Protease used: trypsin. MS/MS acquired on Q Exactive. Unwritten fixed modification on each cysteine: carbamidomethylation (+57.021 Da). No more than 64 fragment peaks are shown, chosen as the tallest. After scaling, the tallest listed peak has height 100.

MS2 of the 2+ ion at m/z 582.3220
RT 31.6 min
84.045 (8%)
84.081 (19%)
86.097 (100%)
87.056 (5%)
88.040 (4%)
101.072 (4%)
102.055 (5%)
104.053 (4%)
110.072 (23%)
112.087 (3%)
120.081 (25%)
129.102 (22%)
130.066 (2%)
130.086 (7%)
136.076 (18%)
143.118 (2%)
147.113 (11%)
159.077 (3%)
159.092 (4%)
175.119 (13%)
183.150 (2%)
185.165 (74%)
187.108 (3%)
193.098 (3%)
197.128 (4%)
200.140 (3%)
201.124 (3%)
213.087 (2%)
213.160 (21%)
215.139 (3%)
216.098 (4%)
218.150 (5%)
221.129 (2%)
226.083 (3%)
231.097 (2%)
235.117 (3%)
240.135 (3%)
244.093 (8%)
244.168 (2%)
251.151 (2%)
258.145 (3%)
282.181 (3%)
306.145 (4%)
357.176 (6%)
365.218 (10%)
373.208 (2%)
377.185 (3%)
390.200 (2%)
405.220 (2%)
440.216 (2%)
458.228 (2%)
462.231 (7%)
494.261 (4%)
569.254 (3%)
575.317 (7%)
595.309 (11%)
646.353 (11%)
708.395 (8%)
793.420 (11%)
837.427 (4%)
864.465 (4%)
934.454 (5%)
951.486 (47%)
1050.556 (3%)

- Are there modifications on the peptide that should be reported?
  No, nothing to report.

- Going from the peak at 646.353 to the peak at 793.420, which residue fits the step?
  For a gap of 147.067, the match is phenylalanine (F), with residue mass 147.068.

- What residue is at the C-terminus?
  Arginine, R.

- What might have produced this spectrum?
  LVSAFALGTER (confidence 0.98)

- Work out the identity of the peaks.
  175.12 → y1
462.23 → y4
575.32 → y5
646.35 → y6
793.42 → y7
864.47 → y8
951.49 → y9
1050.56 → y10
213.16 → b2
282.18 → b3-H2O
185.17 → a2
159.08 → int. SA
187.11 → int. VS
213.09 → int. TE-H2O
231.10 → int. TE
240.14 → int. VSA-H2O
258.15 → int. VSA
306.15 → int. SAF
377.19 → int. SAFA
84.05 → imm E-H2O
86.10 → imm L/I
102.06 → imm E
112.09 → imm R-NH3
120.08 → imm F